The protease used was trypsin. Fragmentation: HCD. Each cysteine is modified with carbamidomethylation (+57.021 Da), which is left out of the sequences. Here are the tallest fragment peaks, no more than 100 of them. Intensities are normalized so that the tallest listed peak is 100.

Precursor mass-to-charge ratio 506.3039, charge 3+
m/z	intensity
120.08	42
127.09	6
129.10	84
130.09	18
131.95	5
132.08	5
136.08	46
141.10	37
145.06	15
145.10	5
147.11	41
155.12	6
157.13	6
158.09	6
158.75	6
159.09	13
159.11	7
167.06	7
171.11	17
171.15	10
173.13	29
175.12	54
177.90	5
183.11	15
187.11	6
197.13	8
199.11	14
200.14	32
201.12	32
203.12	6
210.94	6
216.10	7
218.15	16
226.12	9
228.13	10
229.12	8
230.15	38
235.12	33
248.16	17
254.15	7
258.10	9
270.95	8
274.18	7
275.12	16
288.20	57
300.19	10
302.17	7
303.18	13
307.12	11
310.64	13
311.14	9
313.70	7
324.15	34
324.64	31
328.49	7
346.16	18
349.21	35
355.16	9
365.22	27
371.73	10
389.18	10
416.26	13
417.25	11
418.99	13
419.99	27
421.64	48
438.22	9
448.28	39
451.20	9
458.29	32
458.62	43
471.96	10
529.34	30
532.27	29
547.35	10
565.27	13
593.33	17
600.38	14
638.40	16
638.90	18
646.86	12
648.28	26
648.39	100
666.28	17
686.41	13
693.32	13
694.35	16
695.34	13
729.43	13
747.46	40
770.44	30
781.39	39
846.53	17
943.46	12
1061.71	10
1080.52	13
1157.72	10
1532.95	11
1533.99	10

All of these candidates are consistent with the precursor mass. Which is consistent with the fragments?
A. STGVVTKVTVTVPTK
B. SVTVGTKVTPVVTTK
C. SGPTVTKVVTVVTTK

C, SGPTVTKVVTVVTTK. For the b and y ions, the match counts are 2 for A, 7 for B and 12 for C.

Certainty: 0.99
Marked peaks:
mz,ion
147.11,y(1)
248.16,y(2)
349.21,y(3)
448.28,y(4)
547.35,y(5)
274.18,y(5)++
648.39,y(6)
747.46,y(7)
846.53,y(8)
638.40,y(12)++
458.29,y(13)+++
145.06,b(2)
770.44,b(8)
129.10,y(1)-H2O
130.09,y(1)-NH3
230.15,y(2)-H2O
1157.72,y(11)-NH3
300.19,int(VVT)
302.17,int(TVT)
458.62,y(13)+++ iso1
638.90,y(12)++ iso1